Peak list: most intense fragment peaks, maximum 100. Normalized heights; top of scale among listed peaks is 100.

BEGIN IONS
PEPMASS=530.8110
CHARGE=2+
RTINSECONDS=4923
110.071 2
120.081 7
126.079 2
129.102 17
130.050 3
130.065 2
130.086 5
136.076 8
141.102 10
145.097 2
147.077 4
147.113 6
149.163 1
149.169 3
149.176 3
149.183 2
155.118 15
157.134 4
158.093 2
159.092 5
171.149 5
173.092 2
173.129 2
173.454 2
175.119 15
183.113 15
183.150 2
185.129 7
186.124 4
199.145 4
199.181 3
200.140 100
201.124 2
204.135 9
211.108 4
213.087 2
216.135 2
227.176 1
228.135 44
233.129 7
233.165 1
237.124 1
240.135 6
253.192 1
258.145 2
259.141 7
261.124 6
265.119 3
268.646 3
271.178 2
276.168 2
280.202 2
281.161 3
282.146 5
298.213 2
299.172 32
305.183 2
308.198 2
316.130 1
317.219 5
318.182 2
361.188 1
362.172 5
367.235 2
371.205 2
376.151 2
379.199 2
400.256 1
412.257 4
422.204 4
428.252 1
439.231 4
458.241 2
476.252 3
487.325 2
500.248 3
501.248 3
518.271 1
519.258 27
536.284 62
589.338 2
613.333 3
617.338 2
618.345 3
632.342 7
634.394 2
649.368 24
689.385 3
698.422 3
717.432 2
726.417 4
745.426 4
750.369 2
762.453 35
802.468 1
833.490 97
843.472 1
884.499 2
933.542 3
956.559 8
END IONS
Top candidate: NIALIPYTR [very high]
Formula: C49H81N13O13; Bonds covered: 7 of 8; From protein: Small ribosomal subunit protein bS18 (rpsR, Q8RIE4); Taxon: Fusobacterium nucleatum; Measured neutral mass: 1059.607 Da
Fragment ions:
mz,ion
136.076,immonium Y
157.134,internal IA-28
158.093,y1-17
175.119,y1
185.129,internal IA
199.181,internal LI-28
200.140,a2
211.108,b2-17
227.176,internal LI
228.135,b2
233.129,internal PY-28
237.124,internal YT-28
259.141,y2-17
261.124,internal PY
265.119,internal YT
268.646,y4(2+)
271.178,a3
276.168,y2
281.161,b3-18
282.146,b3-17
298.213,internal IAL
299.172,b3
362.172,internal PYT
412.257,b4
422.204,y3-17
439.231,y3
518.271,y4-18
519.258,y4-17
536.284,y4
632.342,y5-17
649.368,y5
745.426,y6-17
762.453,y6
833.490,y7

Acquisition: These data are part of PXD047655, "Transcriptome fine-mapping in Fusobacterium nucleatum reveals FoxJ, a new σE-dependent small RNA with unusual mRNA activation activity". In terms of species, the sample is from Fusobacterium nucleatum subsp. nucleatum ATCC 23726. The sample: strain: ATCC 23726; material: cells; genome: NZ_CP028109.1. The proteins had been digested by trypsin. Measured on Orbitrap Fusion (HCD).